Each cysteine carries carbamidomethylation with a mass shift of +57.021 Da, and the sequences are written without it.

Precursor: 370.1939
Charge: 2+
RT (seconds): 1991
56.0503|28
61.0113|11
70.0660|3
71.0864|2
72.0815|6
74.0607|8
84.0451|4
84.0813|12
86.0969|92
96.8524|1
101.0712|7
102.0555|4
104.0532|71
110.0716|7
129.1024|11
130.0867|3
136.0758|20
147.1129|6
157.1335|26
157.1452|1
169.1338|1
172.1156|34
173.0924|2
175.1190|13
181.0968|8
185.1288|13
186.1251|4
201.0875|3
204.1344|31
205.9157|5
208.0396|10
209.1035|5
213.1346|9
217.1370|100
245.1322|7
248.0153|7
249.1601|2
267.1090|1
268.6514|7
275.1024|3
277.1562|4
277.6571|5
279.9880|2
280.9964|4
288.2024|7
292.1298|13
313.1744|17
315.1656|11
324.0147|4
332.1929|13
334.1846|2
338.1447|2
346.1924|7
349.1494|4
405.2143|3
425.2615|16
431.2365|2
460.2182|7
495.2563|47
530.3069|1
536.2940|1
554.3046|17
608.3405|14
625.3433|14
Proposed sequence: LMGFSGK
Probability: 60%
Fragment assignments: 217.1370 -> a2, 86.0969 -> imm(L/I), 104.0532 -> imm(M), 495.2563 -> y5, 204.1344 -> y2, 292.1298 -> internal GFS, 84.0813 -> imm(K-NH3), 129.1024 -> y1-H2O, 245.1322 -> b2, 147.1129 -> y1, 349.1494 -> internal GFSG, 186.1251 -> y2-H2O, 130.0867 -> y1-NH3

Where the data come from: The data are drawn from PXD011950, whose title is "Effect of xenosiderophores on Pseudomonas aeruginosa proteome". The origin of the sample is Pseudomonas aeruginosa PAO1. Sample details: strain: PAO1; material: cell lysate; medium: iron-starvation medium. The protein sample was treated with trypsin for digestion. Measurements were performed with Q Exactive as the instrument.